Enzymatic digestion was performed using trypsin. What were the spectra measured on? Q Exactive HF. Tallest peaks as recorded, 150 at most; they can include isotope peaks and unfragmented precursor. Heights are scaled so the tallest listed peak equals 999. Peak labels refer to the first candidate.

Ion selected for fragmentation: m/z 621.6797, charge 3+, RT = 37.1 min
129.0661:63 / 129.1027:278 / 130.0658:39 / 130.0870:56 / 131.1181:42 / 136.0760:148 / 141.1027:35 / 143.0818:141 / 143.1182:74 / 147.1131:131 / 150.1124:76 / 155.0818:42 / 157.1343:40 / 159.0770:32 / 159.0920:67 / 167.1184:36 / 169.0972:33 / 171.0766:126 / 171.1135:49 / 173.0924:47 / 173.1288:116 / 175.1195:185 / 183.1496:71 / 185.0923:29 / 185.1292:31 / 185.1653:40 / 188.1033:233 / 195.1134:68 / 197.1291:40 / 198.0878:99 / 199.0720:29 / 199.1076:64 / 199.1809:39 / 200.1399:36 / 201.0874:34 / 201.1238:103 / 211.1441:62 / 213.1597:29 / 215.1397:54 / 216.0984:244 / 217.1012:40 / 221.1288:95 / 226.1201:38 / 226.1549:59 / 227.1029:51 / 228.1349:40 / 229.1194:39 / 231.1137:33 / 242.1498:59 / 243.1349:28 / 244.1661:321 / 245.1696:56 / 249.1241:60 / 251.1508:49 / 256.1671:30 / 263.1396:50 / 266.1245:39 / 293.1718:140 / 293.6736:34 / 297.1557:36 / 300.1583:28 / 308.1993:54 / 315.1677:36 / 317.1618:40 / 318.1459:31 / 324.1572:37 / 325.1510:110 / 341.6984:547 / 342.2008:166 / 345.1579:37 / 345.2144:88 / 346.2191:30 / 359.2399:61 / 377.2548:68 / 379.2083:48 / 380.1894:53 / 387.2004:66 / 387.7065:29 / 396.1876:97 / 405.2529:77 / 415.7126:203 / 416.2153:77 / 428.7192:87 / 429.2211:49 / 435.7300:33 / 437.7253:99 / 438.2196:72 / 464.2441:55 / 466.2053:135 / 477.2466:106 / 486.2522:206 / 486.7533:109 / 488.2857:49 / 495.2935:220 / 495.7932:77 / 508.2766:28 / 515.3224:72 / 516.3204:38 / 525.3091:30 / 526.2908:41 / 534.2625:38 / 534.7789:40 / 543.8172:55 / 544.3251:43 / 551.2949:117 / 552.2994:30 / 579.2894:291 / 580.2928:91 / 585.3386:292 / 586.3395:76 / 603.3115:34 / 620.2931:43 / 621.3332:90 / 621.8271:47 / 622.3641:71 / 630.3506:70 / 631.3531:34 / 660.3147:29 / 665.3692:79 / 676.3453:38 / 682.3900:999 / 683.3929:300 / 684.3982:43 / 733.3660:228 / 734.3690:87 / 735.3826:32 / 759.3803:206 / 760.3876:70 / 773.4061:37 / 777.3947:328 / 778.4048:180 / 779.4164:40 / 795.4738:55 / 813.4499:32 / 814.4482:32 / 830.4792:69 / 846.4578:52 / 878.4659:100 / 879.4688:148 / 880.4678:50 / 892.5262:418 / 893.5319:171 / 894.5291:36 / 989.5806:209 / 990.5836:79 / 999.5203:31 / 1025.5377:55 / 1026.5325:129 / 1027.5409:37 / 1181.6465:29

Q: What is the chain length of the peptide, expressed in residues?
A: Length: 18 residues.

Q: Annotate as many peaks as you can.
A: 129.0661 GA internal, 157.1343 IA-28 internal, 167.1184 PP-28 internal, 171.1135 PT-28 internal, 173.0924 a2, 175.1195 y1, 183.1496 LP-28 internal, 185.1292 IA internal, 195.1134 PP internal, 199.1076 PT internal, 201.0874 b2, 211.1441 LP internal, 215.1397 EI-28 internal, 227.1029 PE internal, 243.1349 EI internal, 251.1508 HL internal, 266.1245 GAH internal, 293.1718 y5^2, 293.6736 y5^2 iso1, 308.1993 PPI internal, 324.1572 PPE internal, 341.6984 y6^2, 342.2008 y6^2 iso1, 359.2399 y3, 379.2083 GAHL internal, 380.1894 b8-18^2, 405.2529 PPPI internal, 428.7192 b9-18^2, 429.2211 b9-18^2 iso1, 437.7253 b9^2, 466.2053 b5, 477.2466 b10-18^2, 486.2522 b10^2, 486.7533 b10^2 iso1, 488.2857 y4, 495.2935 y9^2, 495.7932 y9^2 iso1, 508.2766 PPEIA internal, 534.7789 b11^2, 543.8172 y10^2, 551.2949 a6, 552.2994 a6 iso1, 579.2894 b6, 580.2928 b6 iso1, 585.3386 y5, 586.3395 y5 iso1, 665.3692 y6-17, 676.3453 b7, 682.3900 y6, 683.3929 y6 iso1, 684.3982 y6 iso2, 759.3803 b8-18, 760.3876 b8-18 iso1, 777.3947 b8, 778.4048 b8 iso1, 795.4738 y7, 892.5262 y8, 893.5319 y8 iso1, 894.5291 y8 iso2, 989.5806 y9, 990.5836 y9 iso1

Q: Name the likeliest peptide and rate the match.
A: AEGAHLPTPPPIPPEIAR
Confidence in the match: almost certain
Could also be: n/a

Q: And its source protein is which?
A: Endocuticle structural glycoprotein Abd-2 (Abd-2, A0A222NTA3, Locusta migratoria), residues 109 to 126.

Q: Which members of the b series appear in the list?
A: b2, b5, b6, b7, b8, b9, b10 and b11.

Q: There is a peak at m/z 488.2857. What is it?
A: The ion observed at m/z 488.2857 is y4. It represents the last 4 residues (EIAR), charge 1+.

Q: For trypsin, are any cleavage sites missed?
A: None.